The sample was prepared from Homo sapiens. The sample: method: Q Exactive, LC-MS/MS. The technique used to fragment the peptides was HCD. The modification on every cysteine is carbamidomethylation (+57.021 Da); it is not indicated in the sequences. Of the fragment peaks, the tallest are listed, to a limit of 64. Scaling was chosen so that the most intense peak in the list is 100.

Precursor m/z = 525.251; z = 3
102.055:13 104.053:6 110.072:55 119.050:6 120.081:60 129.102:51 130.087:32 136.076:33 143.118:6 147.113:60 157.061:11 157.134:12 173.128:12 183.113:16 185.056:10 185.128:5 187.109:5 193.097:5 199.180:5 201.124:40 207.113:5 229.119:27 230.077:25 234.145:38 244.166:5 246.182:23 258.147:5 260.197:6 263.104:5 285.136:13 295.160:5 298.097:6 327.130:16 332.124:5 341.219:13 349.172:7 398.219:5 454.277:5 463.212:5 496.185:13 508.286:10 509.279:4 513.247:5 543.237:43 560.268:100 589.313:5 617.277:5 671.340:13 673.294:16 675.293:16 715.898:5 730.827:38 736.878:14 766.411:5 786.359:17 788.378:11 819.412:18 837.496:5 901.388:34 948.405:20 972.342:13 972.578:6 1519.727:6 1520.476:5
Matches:
1. IDLFHCIDPNDSK | near certain, 99%
Molecular formula: C68H104N18O23S; Calculated monoisotopic mass: 1572.7242 Da; Cleavages seen: 11 of 12; Measured neutral mass: 1572.731 Da; Residues the ladder does not order: L3-F4
Peak identities: 147.11 y1+, 234.15 y2+, 349.17 y3+, 463.21 y4+, 560.27 y5+, 675.29 y6+, 788.38 y7+, 948.41 y8+, 543.24 y9++, 730.83 y12++, 229.12 b2+, 786.36 b6+, 129.10 y1-H2O+, 130.09 y1-NH3+, 201.12 a2+, 230.08 internal ND, 285.14 internal FH, 298.10 internal HC, 327.13 internal DPN, 398.22 internal LFH, 513.25 internal DLFH, 110.07 immonium H, 120.08 immonium F